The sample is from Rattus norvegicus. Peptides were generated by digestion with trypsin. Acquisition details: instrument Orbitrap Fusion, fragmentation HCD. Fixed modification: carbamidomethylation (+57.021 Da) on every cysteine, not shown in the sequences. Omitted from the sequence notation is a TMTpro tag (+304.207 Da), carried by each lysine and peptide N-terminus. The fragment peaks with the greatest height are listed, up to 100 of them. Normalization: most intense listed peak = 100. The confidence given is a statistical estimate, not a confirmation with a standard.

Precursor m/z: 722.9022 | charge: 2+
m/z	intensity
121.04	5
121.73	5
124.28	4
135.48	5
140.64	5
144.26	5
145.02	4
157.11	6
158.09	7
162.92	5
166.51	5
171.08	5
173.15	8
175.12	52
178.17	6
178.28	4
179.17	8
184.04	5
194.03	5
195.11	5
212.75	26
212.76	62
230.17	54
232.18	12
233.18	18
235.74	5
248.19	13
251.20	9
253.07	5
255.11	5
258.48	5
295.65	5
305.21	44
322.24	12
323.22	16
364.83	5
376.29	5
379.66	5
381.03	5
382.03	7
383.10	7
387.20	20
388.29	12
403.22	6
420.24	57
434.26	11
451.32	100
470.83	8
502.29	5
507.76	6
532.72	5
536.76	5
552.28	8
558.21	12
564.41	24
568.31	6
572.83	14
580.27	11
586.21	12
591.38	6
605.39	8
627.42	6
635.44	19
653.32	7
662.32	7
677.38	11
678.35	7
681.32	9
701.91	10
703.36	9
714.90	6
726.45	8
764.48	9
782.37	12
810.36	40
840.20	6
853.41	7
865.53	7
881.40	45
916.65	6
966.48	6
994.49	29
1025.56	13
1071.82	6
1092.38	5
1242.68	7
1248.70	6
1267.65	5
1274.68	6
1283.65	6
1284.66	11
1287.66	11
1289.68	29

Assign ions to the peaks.
451.32 y1 | 564.41 y2 | 635.44 y3 | 764.48 y4 | 865.53 y5 | 1025.56 y6 | 420.24 b1 | 580.27 b2 | 681.32 b3 | 810.36 b4 | 881.40 b5 | 994.49 b6 | 552.28 a2 | 653.32 a3 | 782.37 a4 | 853.41 a5 | 966.48 a6 | 305.21 cleaved tag

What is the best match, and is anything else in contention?
DCTEALK
Posterior probability: 99%

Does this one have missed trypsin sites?
None present.

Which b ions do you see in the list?
b1, b2, b3, b4, b5 and b6.